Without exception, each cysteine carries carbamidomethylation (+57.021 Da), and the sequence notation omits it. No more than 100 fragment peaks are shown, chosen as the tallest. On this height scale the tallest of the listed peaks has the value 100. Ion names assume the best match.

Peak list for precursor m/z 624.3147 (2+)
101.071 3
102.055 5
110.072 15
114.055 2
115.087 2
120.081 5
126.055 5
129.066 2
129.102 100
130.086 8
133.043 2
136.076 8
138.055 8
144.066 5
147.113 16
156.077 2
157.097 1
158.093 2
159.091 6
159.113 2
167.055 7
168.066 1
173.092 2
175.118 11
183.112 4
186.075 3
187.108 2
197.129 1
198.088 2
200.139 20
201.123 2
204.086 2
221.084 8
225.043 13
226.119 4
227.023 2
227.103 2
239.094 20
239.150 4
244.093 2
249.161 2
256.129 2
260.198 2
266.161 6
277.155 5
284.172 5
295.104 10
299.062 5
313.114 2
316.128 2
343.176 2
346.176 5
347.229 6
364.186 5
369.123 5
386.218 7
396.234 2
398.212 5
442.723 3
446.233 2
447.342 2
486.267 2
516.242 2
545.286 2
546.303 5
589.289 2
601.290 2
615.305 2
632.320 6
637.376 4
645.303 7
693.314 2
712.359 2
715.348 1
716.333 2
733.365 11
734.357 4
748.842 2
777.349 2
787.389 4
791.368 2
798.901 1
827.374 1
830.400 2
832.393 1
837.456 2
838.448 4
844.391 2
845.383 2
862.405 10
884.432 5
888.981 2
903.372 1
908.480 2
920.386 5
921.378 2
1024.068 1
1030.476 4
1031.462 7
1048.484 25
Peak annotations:
  102.06 imm E
  110.07 imm H
  120.08 imm F
  129.10 y_1-H2O
  130.09 y_1-NH3
  147.11 y_1
  159.09 imm W
  183.11 b_2-NH3
  200.14 b_2
  266.16 y_2-H2O
  284.17 y_2
  386.22 b_3
  398.21 y_3
  545.29 y_4
  615.31 prec-H2O++
  632.32 y_5
  715.35 y_6-H2O
  716.33 y_6-NH3
  733.37 y_6
  832.39 b_7-H2O
  844.39 y_7-H2O
  845.38 y_7-NH3
  862.41 y_7
  1030.48 y_8-H2O
  1031.46 y_8-NH3
  1048.48 y_8
First choice: AKWETSFNHK, probability 0.99
Modifications: none | Molecular formula: C57H82N16O16 | Monoisotopic mass: 1246.6095 Da | Error: +4.3 ppm | Protein match: Plasma serine protease inhibitor (SERPINA5, P05154) | Stretches of unproven order: A1-K2

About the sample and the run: Sample: Homo sapiens. Recorded for this sample: material: ejaculated spermatozoa. enzyme=trypsin. The experiment used HCD for fragmentation.